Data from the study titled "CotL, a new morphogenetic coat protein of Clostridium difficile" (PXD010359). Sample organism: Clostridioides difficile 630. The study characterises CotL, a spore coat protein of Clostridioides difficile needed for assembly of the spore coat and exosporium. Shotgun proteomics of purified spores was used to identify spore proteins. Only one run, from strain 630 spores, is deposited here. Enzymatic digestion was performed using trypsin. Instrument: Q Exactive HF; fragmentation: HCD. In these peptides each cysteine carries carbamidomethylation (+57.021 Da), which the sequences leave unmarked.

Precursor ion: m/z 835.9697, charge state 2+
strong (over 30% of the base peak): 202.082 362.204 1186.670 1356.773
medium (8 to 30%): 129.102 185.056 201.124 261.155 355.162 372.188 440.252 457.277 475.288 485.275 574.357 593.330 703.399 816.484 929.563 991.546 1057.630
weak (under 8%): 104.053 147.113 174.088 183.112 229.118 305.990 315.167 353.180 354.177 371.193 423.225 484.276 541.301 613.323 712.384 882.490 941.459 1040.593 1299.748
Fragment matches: 147.11 is y(1) +K, 261.16 is y(2) +N, 362.20 is y(3) +T, 475.29 is y(4) +I, 574.36 is y(5) +V, 703.40 is y(6) +E, 816.48 is y(7) +I, 929.56 is y(8) +L, 1057.63 is y(9) +Q, 1186.67 is y(10) +E, 1299.75 is y(11) +I, 1356.77 is y(12) +G, 202.08 is b(2) +SN, 315.17 is b(3) +I, 372.19 is b(4) +G, 485.28 is b(5) +I, 129.10 is y(1)-H2O, 457.28 is y(4)-H2O, 1040.59 is y(9)-NH3, 185.06 is b(2)-NH3, 354.18 is b(4)-H2O, 355.16 is b(4)-NH3, 174.09 is a(2), 353.18 is IEQ-H2O internal, 371.19 is IEQ internal, 484.28 is IEQL internal
Match: SNIGIEQLIEVITNK
Est. probability: 0.99
Modified residues: none
Formula: C73H127N19O25
Monoisotopic mass: 1669.9251 Da
Precursor error: -0.1 ppm
Bond coverage: 13 of 14
Measured neutral mass: 1669.925 Da
Probably mixed in: EVLNDEVAALMLTNPSTLGLFEK, charge 3, m/z 835.43; its peaks: 229.12 is b(2), 423.23 is y(3), 593.33 is y(5), 941.46 is b(9), 991.55 is y(9)